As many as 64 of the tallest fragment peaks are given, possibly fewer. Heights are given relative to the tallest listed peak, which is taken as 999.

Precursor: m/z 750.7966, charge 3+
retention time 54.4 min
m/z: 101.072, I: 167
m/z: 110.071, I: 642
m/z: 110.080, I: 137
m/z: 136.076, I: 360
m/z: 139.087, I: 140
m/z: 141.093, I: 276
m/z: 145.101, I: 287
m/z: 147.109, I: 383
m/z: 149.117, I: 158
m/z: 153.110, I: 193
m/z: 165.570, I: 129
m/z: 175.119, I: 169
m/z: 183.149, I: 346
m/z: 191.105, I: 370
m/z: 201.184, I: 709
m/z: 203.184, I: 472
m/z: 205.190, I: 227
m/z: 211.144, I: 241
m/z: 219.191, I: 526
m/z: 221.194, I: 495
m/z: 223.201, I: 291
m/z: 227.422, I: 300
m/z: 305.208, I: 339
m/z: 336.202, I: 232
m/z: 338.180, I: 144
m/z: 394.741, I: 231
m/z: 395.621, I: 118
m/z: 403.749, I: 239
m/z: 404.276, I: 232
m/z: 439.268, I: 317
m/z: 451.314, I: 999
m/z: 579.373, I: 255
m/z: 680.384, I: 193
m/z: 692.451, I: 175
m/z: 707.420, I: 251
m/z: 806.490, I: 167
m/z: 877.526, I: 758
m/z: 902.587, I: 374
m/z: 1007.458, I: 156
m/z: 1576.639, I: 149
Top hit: [+304.2054]-TITSVAVTSALPIIQK[+304.2054], 0.90
Modified residues: an iTRAQ 8-plex tag on the N-terminus and an iTRAQ 8-plex tag on K16
Chemical formula: C88[13C]14H180N24[15N]2O29
Precursor error: -6.2 ppm
Matched intensity: 28%
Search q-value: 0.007
Measured neutral mass: 2249.368 Da
Residues whose order the peaks leave open: T1-S4, V7-L11, P12-I13
Peak annotations:
101.072  Imm-Q
305.208  intact tag
451.314  y1
579.373  y2
692.451  y3
707.420  b4
806.490  b5
877.526  b6
902.587  y5

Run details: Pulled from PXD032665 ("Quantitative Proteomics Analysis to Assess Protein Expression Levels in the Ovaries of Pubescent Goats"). The sample was sourced from Capra hircus. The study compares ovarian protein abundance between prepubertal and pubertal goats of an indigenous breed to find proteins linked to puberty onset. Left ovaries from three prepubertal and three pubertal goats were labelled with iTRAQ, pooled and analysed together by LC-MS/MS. Sample details: strain: Anhui white goat; material: ovary; itraq mix: prepubertal and pubertal ovaries. Enzyme: trypsin. MS/MS acquired on Q Exactive HF.